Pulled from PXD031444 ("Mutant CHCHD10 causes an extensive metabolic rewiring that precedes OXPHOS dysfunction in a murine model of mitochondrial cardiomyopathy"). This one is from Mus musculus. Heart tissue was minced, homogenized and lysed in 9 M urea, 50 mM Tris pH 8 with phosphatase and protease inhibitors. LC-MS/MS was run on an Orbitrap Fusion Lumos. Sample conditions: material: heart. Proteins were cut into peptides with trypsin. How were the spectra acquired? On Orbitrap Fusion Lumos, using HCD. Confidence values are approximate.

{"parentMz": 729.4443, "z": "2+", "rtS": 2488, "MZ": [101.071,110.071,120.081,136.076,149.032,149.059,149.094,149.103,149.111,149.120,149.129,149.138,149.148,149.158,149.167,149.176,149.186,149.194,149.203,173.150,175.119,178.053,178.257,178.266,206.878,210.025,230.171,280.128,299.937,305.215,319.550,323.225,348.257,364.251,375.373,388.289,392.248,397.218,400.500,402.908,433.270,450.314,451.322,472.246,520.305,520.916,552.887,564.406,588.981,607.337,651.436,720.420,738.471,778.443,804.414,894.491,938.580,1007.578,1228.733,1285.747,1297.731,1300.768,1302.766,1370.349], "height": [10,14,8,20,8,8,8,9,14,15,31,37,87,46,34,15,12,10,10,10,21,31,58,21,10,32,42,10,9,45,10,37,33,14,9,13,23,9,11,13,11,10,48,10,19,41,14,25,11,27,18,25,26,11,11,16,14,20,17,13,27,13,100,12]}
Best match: [TMTpro]-SQSISSLK[TMTpro]
Confidence: 0.99
PTMs: a TMTpro tag on the N-terminus and a TMTpro tag on K8
Molecular formula: C51[13C]14H114N12[15N]4O20
Theoretical neutral mass: 1456.8746 Da
Precursor mass error: -0.4 ppm
Intensity explained: 24%
From protein: 6-phosphofructo-2-kinase/fructose-2,6-bisphosphatase 1 (Pfkfb1, P70266)
Residues: 293-300
Organism: Mus musculus
Residues the ladder does not order: none
Peak labels:
ion	m/z
immonium Q	101.071
tag ion	305.215
a1	364.251
b1	392.248
y1	451.322
b2	520.305
y2	564.406
b3	607.337
y3	651.436
b4	720.420
y4	738.471
b6	894.491
y6	938.580
b7	1007.578